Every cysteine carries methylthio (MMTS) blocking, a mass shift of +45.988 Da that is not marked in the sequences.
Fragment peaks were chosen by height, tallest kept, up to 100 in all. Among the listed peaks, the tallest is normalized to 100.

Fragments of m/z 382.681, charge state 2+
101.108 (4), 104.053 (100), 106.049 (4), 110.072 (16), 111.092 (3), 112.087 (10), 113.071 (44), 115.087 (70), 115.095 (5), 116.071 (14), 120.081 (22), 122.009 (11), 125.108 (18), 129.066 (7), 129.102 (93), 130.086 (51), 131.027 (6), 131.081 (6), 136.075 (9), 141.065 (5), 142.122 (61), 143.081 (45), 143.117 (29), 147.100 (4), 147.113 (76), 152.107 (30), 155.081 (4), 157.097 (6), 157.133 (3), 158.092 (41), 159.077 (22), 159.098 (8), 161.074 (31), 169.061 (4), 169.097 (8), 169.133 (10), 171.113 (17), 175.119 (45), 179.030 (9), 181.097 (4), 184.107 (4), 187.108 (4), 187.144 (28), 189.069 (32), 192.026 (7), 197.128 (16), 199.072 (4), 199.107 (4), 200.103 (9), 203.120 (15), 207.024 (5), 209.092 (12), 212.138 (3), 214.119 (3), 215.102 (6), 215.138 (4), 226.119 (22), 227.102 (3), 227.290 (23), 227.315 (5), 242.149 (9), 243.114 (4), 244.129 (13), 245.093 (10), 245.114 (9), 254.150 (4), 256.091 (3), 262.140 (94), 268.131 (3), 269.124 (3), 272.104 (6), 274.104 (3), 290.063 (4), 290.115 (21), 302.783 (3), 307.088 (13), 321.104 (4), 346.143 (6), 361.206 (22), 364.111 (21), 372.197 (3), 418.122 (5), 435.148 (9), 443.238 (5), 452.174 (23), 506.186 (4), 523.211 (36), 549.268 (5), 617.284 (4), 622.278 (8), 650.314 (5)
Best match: AAVAAGCR [highly likely]
Bond coverage: 4 of 7
Order not fixed by the main ion series: A5-C7
Fragment annotation:
| m/z | ion |
|---|---|
| 175.119 | y1 |
| 452.174 | y4 |
| 523.211 | y5 |
| 622.278 | y6 |
| 143.081 | b2 |
| 242.149 | b3 |
| 158.092 | y1-NH3 |
| 307.088 | y2-NH3 |
| 364.111 | y3-NH3 |
| 435.148 | y4-NH3 |
| 506.186 | y5-NH3 |
| 115.087 | a2 |
| 200.103 | int(AAG) |
| 112.087 | R-NH3 immonium |

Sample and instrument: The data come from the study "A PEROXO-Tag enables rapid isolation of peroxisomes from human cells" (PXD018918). Species of origin: Homo sapiens. Recorded for this sample: strain: HEK293T; material: whole-cell lysate; extract: none (whole-cell digest); pool: Control-PEROXO and HA-PEROXO cells combined, high pH fractionated. Digestion protease: trypsin. The measurements were made on Q Exactive HF-X.